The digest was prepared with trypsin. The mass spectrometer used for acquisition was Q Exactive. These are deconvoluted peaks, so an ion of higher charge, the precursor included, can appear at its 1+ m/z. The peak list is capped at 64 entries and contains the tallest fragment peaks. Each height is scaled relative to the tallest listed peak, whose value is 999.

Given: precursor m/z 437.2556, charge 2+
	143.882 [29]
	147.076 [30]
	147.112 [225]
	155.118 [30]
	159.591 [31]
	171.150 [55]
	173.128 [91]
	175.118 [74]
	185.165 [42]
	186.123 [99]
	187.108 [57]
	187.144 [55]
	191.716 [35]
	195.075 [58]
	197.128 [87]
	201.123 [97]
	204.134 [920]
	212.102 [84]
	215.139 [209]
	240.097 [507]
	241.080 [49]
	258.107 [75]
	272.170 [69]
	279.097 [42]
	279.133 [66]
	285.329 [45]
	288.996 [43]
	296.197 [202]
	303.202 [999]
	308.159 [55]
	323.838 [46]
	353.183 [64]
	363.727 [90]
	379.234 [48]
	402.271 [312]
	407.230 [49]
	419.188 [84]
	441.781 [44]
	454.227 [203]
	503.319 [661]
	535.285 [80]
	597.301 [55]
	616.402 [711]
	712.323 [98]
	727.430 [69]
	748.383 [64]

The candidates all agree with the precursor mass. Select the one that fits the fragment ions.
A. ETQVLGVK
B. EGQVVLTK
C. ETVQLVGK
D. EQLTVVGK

(D)
Matched b and y ions stand at 2 for A, 1 for B, 3 for C and 7 for D.

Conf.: 99%
Interpreted peaks: y1+ (147.11), internal TV-CO (173.13), y2-H2O+ (186.12), y2-NH3+ (187.11), internal LT-CO (187.14), internal LT-H2O (197.13), internal TV (201.12), y2+ (204.13), internal LT (215.14), b2-H2O+ (240.10), b2-NH3+ (241.08), b2+ (258.11), y3+ (303.20), b3-H2O+ (353.18), y7-H2O++ (363.73), y4+ (402.27), b4-H2O+ (454.23), y5+ (503.32), y6+ (616.40), y7-NH3+ (727.43)